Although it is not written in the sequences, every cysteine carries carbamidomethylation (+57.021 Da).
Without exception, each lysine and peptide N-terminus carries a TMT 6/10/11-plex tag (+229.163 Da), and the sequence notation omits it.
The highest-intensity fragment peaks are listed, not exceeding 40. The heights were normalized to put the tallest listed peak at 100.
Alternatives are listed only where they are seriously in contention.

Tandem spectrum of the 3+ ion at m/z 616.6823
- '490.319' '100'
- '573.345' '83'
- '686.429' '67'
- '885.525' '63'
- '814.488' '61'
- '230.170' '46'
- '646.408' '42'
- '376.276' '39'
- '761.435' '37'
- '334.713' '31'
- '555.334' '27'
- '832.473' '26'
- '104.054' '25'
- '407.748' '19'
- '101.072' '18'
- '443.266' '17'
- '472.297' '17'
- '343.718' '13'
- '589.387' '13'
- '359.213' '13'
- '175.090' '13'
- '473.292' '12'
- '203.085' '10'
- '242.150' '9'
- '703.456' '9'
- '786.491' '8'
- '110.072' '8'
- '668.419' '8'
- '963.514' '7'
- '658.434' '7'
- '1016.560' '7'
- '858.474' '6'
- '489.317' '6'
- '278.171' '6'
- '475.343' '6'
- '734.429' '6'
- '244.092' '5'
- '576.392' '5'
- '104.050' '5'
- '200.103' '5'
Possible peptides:
#1 ELTLQAMADGVNK (99%)
Mods: only the fixed ones | Matched intensity: 85% | Protein: Neuroendocrine convertase 2 (Pcsk2, P28841) | Protein positions: 282-294 | Protein's organism: Rattus norvegicus | Order taken from the database: none
Peaks accounted for:
  101.072 immonium Q
  104.054 immonium M
  175.090 int. AM-CO
  200.103 int. QA
  203.085 int. AM
  230.170 tag ion
  242.150 int. LQ
  244.092 int. ADG
  359.213 b1
  376.276 y1
  472.297 b2
  473.292 y2-NH3
  490.319 y2
  555.334 b3-H2O
  573.345 b3
  589.387 y3
  646.408 y4
  658.434 a4
  668.419 b4-H2O
  686.429 b4
  761.435 y5
  786.491 a5
  814.488 b5
  832.473 y6
  885.525 b6
  963.514 y7
  1016.560 b7

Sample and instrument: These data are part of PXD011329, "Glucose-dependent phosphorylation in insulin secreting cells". Sample organism: Rattus norvegicus. Protein cleavage by trypsin. These spectra were measured on LTQ Orbitrap Elite.